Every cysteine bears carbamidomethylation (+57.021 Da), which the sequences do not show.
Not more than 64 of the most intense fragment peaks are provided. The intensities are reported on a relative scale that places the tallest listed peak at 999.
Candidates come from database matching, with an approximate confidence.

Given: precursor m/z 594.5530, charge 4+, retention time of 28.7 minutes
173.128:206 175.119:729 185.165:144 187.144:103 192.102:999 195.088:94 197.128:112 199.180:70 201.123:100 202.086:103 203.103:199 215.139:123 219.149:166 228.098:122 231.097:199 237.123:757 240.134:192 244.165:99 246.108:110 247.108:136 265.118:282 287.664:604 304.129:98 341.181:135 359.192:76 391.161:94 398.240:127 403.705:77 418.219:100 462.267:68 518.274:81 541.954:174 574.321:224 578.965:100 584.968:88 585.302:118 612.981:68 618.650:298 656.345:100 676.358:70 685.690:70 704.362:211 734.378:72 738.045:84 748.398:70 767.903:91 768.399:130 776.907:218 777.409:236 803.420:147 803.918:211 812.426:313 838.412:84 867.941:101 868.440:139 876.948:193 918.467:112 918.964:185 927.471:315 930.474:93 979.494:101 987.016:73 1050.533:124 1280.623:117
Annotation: y1 +R = 175.119, y4 +WGR = 574.321, y4^2+ = 287.664, y12^2+ = 748.398, y13^2+ +G = 776.907, y13^3+ = 518.274, y14^2+ +A = 812.426, y14^3+ = 541.954, y15^2+ +E = 876.948, y15^3+ = 584.968, y16^2+ +T = 927.471, y16^3+ = 618.650, y17^3+ +I = 656.345, y19^3+ +GS = 704.362, y20^3+ +T = 738.045, b2 +YT = 265.118, y13-H2O^2+ = 767.903, y13-NH3^2+ = 768.399, y14-H2O^2+ = 803.420, y14-NH3^2+ = 803.918, y15-H2O^2+ = 867.941, y15-NH3^2+ = 868.440, y16-H2O^2+ = 918.467, y16-NH3^2+ = 918.964, b2-H2O = 247.108, b3-H2O = 304.129, b4-H2O = 391.161, a2 = 237.123, internal SI-CO = 173.128, internal IT-CO = 187.144, internal IT-H2O = 197.128, internal SI = 201.123, internal TE-CO = 203.103, internal IT = 215.139, internal TGS-H2O = 228.098, internal TE = 231.097, internal TGS = 246.108, internal TGSI = 359.192, y15^3+ isotope = 585.302, y13^2+ isotope = 777.409
Assignment: YTGSITEAGGTIHRLEDWGRR [99%]
Calculated mass: 2374.1778 Da; Share of listed intensity explained: 70%; Bond coverage: 10 of 20; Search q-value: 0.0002; Source protein: Small ribosomal subunit protein bS6 (rpsF, B6EMP6); Residues: 25-45; Organism: Aliivibrio salmonicida; Residues the ladder does not order: G3-S4, G10-D17, W18-R20

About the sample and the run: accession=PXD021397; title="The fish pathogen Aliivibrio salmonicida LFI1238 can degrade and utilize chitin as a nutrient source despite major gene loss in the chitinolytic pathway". Sample: Aliivibrio salmonicida LFI1238. Experimental condition: strain: LFI1238; medium: minimal medium with 1% beta-chitin as sole carbon source; time: mid-exponential phase. Cleavage enzyme: trypsin. Instrument: Q Exactive (fragmentation by HCD).